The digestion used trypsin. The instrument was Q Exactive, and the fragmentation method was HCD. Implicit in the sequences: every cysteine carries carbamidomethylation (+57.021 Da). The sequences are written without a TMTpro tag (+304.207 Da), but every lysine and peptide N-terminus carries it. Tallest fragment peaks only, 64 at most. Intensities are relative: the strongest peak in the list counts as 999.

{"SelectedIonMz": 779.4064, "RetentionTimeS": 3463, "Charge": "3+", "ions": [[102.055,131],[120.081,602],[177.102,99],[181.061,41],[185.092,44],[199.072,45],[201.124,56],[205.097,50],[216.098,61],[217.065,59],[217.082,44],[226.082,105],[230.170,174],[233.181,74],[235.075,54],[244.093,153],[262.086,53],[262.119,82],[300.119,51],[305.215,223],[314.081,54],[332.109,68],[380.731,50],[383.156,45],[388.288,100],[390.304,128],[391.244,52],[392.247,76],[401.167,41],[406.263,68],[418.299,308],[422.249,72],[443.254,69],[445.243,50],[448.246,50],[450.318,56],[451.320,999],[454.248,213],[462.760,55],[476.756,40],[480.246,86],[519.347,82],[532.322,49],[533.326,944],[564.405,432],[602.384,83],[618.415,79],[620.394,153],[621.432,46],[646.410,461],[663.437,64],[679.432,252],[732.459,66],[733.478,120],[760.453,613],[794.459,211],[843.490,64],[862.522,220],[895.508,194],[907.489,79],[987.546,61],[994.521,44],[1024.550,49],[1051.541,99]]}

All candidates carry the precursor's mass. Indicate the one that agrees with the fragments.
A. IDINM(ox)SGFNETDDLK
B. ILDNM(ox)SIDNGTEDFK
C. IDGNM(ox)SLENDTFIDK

Option A.

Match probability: 0.90
Peak annotations: 102.06 is imm. E; 120.08 is imm. F; 177.10 is internal-GF-CO; 199.07 is internal-TD-H2O; 205.10 is internal-GF; 216.10 is internal-NE-CO; 217.07 is internal-M(ox)S-H2O; 217.08 is internal-TD; 226.08 is internal-NE-H2O; 235.08 is internal-M(ox)S; 244.09 is internal-NE; 262.09 is internal-NM(ox); 262.12 is internal-FN; 305.22 is whole tag; 332.11 is internal-TDD; 390.30 is a1; 418.30 is b1; 451.32 is y1; 533.33 is b2; 564.41 is y2; 618.42 is a3; 646.41 is b3; 679.43 is y3; 732.46 is a4; 760.45 is b4; 794.46 is y4; 843.49 is b5-CH4SO; 895.51 is y5; 907.49 is b5; 987.55 is b7-CH4SO; 994.52 is b6; 1024.55 is y6; 1051.54 is b7